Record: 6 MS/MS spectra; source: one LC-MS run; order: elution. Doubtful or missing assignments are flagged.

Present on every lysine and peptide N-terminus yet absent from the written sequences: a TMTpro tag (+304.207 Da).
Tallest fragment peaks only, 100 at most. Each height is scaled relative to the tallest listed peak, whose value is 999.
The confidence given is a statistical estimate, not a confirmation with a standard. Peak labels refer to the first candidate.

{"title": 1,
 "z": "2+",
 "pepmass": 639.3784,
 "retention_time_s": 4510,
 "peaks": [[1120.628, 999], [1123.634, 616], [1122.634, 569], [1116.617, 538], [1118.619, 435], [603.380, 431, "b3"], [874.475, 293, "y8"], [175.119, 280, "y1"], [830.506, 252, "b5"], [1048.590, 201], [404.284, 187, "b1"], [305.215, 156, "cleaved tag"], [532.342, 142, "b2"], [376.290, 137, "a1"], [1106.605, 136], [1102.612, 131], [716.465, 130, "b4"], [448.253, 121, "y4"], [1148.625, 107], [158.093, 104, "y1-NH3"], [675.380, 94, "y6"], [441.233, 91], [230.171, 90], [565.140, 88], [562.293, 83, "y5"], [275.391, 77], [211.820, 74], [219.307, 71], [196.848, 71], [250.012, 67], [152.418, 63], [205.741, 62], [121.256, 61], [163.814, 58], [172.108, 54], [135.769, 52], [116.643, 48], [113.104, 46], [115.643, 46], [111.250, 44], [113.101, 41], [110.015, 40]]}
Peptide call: VQAINVSSR (confidence 99%)
Modified residues: only the fixed ones
Molecular formula: C48[13C]7H97N15[15N]2O17
Calculated mass: 1276.7424 Da
Explained intensity: 33%
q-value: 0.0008

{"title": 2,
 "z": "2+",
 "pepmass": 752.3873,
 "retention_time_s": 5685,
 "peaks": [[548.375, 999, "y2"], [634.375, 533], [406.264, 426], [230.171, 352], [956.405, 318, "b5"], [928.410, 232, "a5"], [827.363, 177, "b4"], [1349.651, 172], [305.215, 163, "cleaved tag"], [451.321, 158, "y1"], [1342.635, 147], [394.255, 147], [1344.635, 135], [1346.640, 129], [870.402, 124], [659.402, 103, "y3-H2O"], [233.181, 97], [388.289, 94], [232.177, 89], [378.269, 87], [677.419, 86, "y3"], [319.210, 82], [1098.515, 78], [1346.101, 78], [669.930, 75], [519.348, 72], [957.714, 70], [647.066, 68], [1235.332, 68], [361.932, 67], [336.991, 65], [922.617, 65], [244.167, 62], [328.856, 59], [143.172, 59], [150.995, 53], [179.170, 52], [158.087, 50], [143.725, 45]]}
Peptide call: M[+15.9949]EDMEPK (confidence 40%) / M[+15.9949]EDEMPK (confidence 25%) / MEDEM[+15.9949]PK (confidence 10%)

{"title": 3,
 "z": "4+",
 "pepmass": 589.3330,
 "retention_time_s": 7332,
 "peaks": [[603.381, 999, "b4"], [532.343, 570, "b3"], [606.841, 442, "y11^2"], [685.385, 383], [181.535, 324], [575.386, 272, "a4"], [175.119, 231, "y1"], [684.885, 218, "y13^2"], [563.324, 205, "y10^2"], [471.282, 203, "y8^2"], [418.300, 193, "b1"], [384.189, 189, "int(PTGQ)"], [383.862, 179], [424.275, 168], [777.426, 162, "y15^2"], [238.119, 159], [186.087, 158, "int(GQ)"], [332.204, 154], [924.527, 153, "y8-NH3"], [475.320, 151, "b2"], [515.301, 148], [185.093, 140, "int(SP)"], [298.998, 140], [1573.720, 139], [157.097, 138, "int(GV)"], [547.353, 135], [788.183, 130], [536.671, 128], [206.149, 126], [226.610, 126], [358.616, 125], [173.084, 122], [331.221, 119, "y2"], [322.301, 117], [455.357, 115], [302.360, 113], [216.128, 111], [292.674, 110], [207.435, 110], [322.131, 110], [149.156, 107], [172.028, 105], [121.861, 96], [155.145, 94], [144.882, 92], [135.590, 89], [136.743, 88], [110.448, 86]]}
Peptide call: LGGAPTGQGVSPSPSAILERR (confidence 99%)
Modified residues: only the fixed ones
Molecular formula: C95[13C]7H173N29[15N]2O32
Calculated mass: 2353.3038 Da
Explained intensity: 52%
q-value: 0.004

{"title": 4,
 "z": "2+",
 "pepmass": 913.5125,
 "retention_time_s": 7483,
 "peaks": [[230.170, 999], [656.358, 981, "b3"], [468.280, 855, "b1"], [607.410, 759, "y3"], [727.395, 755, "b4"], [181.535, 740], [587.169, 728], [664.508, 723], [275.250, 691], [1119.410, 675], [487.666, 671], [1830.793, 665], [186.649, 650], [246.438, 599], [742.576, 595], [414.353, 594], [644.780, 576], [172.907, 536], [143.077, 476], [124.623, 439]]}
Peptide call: YTSALTYDGVK (confidence 90%)
Modified residues: only the fixed ones
Molecular formula: C71[13C]14H134N14[15N]4O25
Calculated mass: 1825.0119 Da
Explained intensity: 24%
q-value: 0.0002

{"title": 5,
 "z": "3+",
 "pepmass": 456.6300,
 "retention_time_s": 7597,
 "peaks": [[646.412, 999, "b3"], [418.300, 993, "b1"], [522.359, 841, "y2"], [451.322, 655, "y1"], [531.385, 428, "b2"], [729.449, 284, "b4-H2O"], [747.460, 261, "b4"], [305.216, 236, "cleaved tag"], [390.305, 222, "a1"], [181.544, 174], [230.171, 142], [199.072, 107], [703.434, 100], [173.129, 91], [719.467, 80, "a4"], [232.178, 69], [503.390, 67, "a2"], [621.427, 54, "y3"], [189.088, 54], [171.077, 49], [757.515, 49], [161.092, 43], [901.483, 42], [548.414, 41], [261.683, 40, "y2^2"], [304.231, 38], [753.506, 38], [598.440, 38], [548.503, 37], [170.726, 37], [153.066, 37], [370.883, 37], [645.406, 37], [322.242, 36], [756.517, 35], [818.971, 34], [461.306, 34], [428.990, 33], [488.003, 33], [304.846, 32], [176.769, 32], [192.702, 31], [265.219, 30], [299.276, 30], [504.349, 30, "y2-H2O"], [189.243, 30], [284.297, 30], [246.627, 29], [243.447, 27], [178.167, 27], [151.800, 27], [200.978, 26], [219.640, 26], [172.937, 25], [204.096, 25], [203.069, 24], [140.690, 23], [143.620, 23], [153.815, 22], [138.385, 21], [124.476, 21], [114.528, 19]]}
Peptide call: LIDTVAK (confidence 95%)
Modified residues: only the fixed ones
Molecular formula: C50[13C]14H112N10[15N]4O17
Calculated mass: 1366.8681 Da
Explained intensity: 72%
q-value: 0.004

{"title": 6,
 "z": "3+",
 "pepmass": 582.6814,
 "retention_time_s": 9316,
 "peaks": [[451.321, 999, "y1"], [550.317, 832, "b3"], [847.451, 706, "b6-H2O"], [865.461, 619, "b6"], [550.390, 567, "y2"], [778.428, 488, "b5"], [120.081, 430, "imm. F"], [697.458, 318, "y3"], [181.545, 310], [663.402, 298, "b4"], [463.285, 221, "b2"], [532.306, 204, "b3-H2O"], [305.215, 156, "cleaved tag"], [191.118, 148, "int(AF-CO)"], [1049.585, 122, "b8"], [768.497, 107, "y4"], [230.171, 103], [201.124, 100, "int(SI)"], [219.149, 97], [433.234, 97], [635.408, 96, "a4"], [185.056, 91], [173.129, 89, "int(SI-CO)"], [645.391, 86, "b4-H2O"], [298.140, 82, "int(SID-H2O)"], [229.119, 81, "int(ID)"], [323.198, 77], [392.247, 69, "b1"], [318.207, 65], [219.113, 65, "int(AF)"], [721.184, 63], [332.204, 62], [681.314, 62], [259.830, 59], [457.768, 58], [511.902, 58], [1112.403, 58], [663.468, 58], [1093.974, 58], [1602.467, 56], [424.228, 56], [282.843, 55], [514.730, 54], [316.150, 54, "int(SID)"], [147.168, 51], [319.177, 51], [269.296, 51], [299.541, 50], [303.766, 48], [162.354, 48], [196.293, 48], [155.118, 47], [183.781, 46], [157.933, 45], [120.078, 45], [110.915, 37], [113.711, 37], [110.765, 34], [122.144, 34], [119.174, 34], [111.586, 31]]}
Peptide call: SASIDSLAFVK (confidence 99%)
Modified residues: only the fixed ones
Molecular formula: C67[13C]14H134N14[15N]4O23
Calculated mass: 1745.0220 Da
Explained intensity: 75%
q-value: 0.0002

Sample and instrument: The sample derives from Mus musculus. The study asks whether chronic fluoxetine treatment in young adulthood changes the synaptic proteome of the cerebral cortex in the Ts65Dn Down syndrome mouse model compared with euploid littermates. Male trisomic and euploid mice received fluoxetine or water from 28 to 88 days of age (4 per group), and synaptic fractions were compared by multiplexed quantitative proteomics. Digestion was done with trypsin. Acquisition was done on Orbitrap Fusion.